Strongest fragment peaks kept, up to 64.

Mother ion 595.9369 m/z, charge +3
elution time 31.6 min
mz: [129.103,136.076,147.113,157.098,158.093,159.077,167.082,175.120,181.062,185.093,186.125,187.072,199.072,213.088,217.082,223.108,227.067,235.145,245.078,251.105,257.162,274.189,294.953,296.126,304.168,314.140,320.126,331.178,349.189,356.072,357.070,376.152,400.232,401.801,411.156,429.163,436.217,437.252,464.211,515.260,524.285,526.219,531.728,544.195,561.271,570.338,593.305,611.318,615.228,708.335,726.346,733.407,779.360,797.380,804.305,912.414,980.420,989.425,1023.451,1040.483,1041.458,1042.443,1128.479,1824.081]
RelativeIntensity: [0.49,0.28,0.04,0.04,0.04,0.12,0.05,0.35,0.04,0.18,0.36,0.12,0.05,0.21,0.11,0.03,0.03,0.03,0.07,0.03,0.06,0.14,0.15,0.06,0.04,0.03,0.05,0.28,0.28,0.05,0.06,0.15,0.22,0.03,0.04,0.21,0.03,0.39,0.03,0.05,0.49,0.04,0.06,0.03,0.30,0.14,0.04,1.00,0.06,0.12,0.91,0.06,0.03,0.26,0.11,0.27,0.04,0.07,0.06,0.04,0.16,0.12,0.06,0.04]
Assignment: GKYPDPSEDADSSYVR
Est. probability: 99%
Mods: none | Calculated monoisotopic mass: 1784.7853 Da | Precursor error: +2.0 ppm | Bonds covered: 13 of 15 | From protein: Sprouty-related, EVH1 domain-containing protein 2 (SPRED2, Q7Z698) | Position in protein: 238-253 | Observed mass: 1784.789 Da | Residues whose order the peaks leave open: G1-K2, P4-D5
Fragment annotation: imm. Y 136.076; int. PS-CO 157.098; y1-NH3 158.093; int. DA-CO 159.077; int. PS-H2O 167.082; y1 175.120; int. PS 185.093; b2 186.125; int. DA 187.072; int. SE-H2O 199.072; int. PD 213.088; int. SE 217.082; int. SY-CO 223.108; int. ED-H2O 227.067; int. ED 245.078; int. SY 251.105; y2-NH3 257.162; y2 274.189; b3-H2O 331.178; b3 349.189; int. YPD 376.152; int. DPSE 429.163; y3 437.252; y4 524.285; int. PDPSE 526.219; b5 561.271; y5-H2O 593.305; y5 611.318; int. PSEDAD 615.228; y6-H2O 708.335; y6 726.346; y7 797.380; y8 912.414; b9 989.425; y9-H2O 1023.451; y9 1041.458; b10-H2O 1042.443; y10 1128.479

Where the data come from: Material from Homo sapiens was analysed. Proteins were digested with trypsin. Ion dissociation was performed by HCD.